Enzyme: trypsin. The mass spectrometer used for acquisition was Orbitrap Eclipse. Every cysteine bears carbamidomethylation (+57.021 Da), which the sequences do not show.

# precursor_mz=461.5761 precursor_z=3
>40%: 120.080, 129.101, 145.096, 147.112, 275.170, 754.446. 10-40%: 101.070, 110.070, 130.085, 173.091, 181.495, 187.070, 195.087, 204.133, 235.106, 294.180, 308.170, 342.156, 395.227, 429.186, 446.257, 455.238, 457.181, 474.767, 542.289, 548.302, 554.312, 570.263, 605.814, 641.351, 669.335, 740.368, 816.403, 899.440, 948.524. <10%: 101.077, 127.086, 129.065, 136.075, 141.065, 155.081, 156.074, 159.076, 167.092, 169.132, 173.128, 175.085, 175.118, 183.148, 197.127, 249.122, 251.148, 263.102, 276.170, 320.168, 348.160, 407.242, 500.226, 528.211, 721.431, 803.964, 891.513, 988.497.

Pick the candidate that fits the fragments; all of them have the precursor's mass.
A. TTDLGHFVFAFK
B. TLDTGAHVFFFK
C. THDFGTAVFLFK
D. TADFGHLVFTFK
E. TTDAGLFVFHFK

The answer is D, TADFGHLVFTFK.

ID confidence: very strong
Annotation: y1 147.11 | y2 294.18 | y3 395.23 | y4 542.29 | y6 754.45 | y7 891.51 | y7²⁺ 446.26 | y8 948.52 | y8²⁺ 474.77 | y9²⁺ 548.30 | y10²⁺ 605.81 | b2 173.09 | y1-H2O 129.10 | y1-NH3 130.09 | y2-H2O 276.17 | b2-H2O 155.08 | a2 145.10 | int. AD-CO 159.08 | int. GH-CO 167.09 | int. AD 187.07 | int. GH 195.09 | int. DF-CO 235.11 | int. FT 249.12 | int. HL 251.15 | int. DF 263.10 | int. GHL 308.17 | int. FGH 342.16 | int. FGHL 455.24 | int. DFGH 457.18 | imm(H) 110.07 | imm(F) 120.08